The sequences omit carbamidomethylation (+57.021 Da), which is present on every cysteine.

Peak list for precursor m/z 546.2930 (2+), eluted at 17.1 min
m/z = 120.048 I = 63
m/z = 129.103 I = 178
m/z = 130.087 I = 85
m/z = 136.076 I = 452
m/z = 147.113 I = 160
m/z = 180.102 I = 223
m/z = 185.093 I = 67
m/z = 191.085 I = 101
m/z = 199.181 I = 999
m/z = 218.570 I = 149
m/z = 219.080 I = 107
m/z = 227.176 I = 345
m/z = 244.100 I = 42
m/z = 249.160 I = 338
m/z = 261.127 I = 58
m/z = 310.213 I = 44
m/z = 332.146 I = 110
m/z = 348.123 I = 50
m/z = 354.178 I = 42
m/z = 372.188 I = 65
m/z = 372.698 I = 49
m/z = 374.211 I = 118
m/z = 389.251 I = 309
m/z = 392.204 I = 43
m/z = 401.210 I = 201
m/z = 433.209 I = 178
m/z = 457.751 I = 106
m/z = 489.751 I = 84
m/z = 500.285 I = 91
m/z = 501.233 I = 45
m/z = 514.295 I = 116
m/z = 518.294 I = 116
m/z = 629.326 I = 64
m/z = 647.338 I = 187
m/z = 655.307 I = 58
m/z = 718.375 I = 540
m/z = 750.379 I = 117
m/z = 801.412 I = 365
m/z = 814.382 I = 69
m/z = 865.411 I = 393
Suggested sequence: LLM[Oxidation]AEEK[GG]K 85%; LIM[Oxidation]AEEK[GG]K 10%
PTMs: oxidation on M3 and a diglycine remnant of ubiquitin on K7 | Molecular formula: C46H82N12O16S | Calculated mass: 1090.5692 Da | Precursor mass error: +2.0 ppm | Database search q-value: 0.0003
Identified fragments (best match): 147.11 (y1), 389.25 (y2), 518.29 (y3), 647.34 (y4), 718.38 (y5), 865.41 (y6), 433.21 (y6++), 489.75 (y7++), 227.18 (b2), 374.21 (b3), 129.10 (y1-H2O), 130.09 (y1-NH3), 500.29 (y3-H2O), 629.33 (y4-H2O), 801.41 (y6-CH4SO), 401.21 (y6-CH4SO++), 457.75 (y7-CH4SO++), 310.21 (b3-CH4SO), 199.18 (a2), 514.30 (parent-CH4SO++), 191.09 (internal-M[Oxidation]A-CO), 219.08 (internal-M[Oxidation]A), 261.13 (internal-LM[Oxidation]), 348.12 (internal-M[Oxidation]AE), 354.18 (internal-EK[GG]-H2O), 372.19 (internal-EK[GG]), 501.23 (internal-EEK[GG])

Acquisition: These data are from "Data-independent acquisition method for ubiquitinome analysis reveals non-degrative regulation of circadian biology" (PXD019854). Source organism: Homo sapiens. The digesting enzyme was trypsin. The spectra come from Q Exactive, and fragmentation was by HCD.